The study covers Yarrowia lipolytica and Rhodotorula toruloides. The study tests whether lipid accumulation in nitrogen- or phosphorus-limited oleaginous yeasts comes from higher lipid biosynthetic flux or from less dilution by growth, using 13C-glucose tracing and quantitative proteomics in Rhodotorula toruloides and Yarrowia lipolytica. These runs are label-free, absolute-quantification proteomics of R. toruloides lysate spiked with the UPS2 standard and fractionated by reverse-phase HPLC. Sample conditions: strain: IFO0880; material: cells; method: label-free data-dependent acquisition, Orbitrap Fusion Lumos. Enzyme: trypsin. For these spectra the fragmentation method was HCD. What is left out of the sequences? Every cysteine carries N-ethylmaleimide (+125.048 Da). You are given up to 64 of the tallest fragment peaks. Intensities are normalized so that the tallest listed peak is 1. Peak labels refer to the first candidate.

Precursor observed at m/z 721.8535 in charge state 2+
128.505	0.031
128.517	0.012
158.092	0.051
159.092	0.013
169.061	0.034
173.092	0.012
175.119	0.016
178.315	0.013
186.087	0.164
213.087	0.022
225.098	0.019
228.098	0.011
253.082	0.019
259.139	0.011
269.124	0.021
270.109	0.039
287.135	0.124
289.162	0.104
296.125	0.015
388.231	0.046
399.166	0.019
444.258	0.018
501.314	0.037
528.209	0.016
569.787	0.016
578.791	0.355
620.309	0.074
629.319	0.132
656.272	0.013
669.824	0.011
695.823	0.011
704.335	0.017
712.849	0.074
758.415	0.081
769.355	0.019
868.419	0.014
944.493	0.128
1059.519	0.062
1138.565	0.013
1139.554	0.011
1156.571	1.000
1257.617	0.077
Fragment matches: y10 = 1156.571, y10++ = 578.791, b2 = 186.087, y11++ = 629.319, y8 = 944.493, b3 = 287.135, y3 = 289.162, y7 = 758.415, y11 = 1257.617, y11-H2O++ = 620.309, p-H2O++ = 712.849, y9 = 1059.519, a2 = 158.092, y4 = 388.231, b3-NH3 = 270.109, y5 = 501.314, b2-NH3 = 169.061, int(PD) = 213.087, b3-H2O = 269.124, int(PDW) = 399.166, int(PDWEQL) = 769.355, y1 = 175.119, y10-H2O++ = 569.787, int(PDWE) = 528.209, y10-H2O = 1138.565, imm. W = 159.092, int(AT) = 173.092, y10-NH3 = 1139.554, a3 = 259.139
Best match: NATPDWEQLVGGR (high)
Chemical formula: C62H95N19O21 | Explained intensity: 93% | Neutral mass: 1441.692 Da | Order not fixed by the main ion series: N1-A2, E7-Q8